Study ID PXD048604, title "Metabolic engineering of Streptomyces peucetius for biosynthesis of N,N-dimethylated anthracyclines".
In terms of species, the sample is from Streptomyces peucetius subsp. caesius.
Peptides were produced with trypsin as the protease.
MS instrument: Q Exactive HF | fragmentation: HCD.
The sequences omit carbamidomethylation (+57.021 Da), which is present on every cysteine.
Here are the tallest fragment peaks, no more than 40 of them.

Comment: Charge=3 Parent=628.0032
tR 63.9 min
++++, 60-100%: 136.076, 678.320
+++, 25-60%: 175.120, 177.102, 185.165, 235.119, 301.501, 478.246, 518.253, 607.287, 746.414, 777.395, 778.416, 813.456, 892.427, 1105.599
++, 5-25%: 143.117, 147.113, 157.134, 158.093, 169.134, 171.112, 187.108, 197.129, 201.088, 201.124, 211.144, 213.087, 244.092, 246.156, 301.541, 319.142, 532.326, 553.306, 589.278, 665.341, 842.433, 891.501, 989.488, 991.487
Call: YPVPHALLVDVAETMAR
How sure: very strong, 99%
Alternatives: none
Modifications: none; Molecular formula: C85H136N22O24S; Matched intensity: 64%; Bonds covered: 10 of 16; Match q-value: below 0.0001; From protein: DNA 3'-5' helicase (OGH68_16230, A0ABY6IAV2); Position in protein: 75-91; Observed mass: 1880.988 Da; Order not fixed by the main ion series: Y1-A6, T14-M15
Ions assigned: immonium Y = 136.076 | int VA-CO = 143.117 | y1-NH3 = 158.093 | int PV-CO = 169.134 | int VA = 171.112 | y1 = 175.120 | int PV = 197.129 | int AE = 201.088 | int PH = 235.119 | y2 = 246.156 | y4 = 478.246 | int PHALL = 532.326 | b10^2 = 553.306 | y5-H2O = 589.278 | y5 = 607.287 | b6 = 665.341 | y6 = 678.320 | y7 = 777.395 | b7 = 778.416 | b8 = 891.501 | y8 = 892.427 | y9 = 991.487 | b10 = 1105.599